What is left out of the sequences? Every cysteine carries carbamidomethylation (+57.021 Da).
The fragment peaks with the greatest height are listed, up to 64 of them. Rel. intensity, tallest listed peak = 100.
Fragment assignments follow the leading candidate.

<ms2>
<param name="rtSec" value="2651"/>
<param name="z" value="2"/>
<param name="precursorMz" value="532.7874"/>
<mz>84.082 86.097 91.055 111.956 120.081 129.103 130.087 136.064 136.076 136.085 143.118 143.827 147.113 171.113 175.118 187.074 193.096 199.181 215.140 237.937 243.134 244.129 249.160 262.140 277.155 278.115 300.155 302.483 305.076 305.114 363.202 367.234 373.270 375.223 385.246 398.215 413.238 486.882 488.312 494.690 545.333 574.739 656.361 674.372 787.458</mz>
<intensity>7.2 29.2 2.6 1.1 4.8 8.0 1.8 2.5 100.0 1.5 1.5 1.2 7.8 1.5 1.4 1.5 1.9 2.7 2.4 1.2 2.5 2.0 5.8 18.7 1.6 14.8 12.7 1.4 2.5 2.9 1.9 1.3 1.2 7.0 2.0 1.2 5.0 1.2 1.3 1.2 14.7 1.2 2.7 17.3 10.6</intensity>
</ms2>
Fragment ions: y1 +K = 147.113 | y2 +D = 262.140 | y3 +I = 375.223 | y4 +L = 488.312 | y5 +G = 545.333 | y6 +E = 674.372 | y7 +L = 787.458 | b3 +GGY = 278.115 | y1-H2O = 129.103 | y1-NH3 = 130.087 | y2-H2O = 244.129 | y6-H2O = 656.361 | int(GL-CO) = 143.118 | int(GL) = 171.113 | int(EG) = 187.074 | int(LE-CO) = 215.140 | int(LE) = 243.134 | int(YL-CO) = 249.160 | int(YL) = 277.155 | int(LEG) = 300.155 | int(LEGL) = 413.238 | K-NH3 immonium = 84.082 | L/I immonium = 86.097 | Y immonium = 136.076
Proposed sequence: GGYLEGLIDK, probability 99%
Theoretical neutral mass: 1063.5550 Da
Precursor mass error: +4.9 ppm
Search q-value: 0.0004
Protein: Presequence protease, mitochondrial (SMACR_03968, A0A8S9A362)
Protein's organism: Sordaria macrospora
Neutral mass: 1063.560 Da

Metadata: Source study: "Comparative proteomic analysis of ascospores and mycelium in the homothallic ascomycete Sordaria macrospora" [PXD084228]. Organism(s): Sordaria macrospora. The sample: genotype: wild type; medium: SWG medium. Proteins were subjected to digestion with trypsin. Instrument and fragmentation method: Q Exactive HF, HCD.